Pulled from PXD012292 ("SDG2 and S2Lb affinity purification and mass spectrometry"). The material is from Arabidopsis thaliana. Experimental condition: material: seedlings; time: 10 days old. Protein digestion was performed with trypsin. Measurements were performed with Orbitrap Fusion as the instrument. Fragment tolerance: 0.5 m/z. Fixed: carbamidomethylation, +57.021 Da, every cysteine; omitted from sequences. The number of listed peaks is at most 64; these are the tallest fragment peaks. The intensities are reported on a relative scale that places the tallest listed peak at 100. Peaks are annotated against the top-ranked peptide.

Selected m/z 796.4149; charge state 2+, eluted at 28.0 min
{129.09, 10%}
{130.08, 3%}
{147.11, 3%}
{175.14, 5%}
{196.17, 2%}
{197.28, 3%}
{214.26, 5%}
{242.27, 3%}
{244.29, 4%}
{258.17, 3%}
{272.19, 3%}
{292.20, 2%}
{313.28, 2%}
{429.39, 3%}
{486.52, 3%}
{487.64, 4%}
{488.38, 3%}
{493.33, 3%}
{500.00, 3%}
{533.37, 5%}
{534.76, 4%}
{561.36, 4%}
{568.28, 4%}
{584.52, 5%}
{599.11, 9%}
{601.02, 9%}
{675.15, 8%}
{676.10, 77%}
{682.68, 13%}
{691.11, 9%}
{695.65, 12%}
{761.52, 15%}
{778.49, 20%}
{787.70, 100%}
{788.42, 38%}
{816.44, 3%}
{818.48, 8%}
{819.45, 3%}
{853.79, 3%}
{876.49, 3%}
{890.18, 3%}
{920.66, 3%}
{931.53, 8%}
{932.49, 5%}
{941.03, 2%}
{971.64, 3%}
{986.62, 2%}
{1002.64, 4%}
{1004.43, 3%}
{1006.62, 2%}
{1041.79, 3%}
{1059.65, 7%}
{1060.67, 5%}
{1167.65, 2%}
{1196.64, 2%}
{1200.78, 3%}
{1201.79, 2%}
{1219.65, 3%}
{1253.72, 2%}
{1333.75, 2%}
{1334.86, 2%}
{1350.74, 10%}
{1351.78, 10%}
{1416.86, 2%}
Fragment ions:
  175.14 y1
  214.26 a2
  242.27 b2
  533.37 b5
  561.36 y4
  599.11 y10^2+
  676.10 y12^2+
  787.70 precursor-H2O^2+
  818.48 y7
  819.45 y7 iso1
  931.53 y8
  932.49 y8 iso1
  1059.65 y9
  1060.67 y9 iso1
  1196.64 y10
  1253.72 y11
  1333.75 y12-NH3
  1334.86 y12-NH3 iso1
  1350.74 y12
Top hit: QLPGHQLSGIEQER
Estimated confidence: near certain, 99%
Monoisotopic mass: 1590.8114 Da
Precursor mass error: +2.4 ppm
Cleavages seen: 8 of 13
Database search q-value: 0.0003
Measured neutral mass: 1590.815 Da
Order not fixed by the main ion series: Q1-L2, S8-I10, E11-E13